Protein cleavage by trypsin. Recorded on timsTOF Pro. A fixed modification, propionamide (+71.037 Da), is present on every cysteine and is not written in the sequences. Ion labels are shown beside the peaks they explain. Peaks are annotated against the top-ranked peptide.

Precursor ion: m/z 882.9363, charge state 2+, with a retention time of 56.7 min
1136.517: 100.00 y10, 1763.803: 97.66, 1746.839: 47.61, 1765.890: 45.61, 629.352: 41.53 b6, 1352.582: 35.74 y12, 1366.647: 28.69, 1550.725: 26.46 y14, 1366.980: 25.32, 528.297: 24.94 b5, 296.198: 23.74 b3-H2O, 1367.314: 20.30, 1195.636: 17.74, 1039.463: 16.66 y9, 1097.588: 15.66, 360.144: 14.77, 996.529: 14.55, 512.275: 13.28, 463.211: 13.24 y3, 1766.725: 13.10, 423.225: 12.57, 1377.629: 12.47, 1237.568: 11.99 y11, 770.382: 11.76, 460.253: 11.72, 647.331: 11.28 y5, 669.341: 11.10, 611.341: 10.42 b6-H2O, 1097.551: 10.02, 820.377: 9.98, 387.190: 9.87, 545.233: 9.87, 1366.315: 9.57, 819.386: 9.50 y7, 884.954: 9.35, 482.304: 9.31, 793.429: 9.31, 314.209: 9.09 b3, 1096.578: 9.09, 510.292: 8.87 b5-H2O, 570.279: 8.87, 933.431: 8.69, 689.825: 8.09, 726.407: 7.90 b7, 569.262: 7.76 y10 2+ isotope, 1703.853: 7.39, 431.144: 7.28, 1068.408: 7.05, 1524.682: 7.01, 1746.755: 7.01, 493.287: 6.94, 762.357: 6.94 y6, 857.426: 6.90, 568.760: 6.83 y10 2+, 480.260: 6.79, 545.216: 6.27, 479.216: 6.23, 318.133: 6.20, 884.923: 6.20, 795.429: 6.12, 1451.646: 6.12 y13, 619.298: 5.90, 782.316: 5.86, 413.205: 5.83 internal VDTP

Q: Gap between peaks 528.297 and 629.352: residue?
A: Gap of 101.055 observed, consistent with residue mass 101.048 for threonine (T).

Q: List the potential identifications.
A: {"LTVVDTPGYGDAINCR": "99%"}

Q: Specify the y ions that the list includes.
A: y3, y5, y6, y7, y9, y10, y11, y12, y13 and y14.

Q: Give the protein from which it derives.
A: Septin-2 (SEPTIN2, Q15019), residues 97 to 112.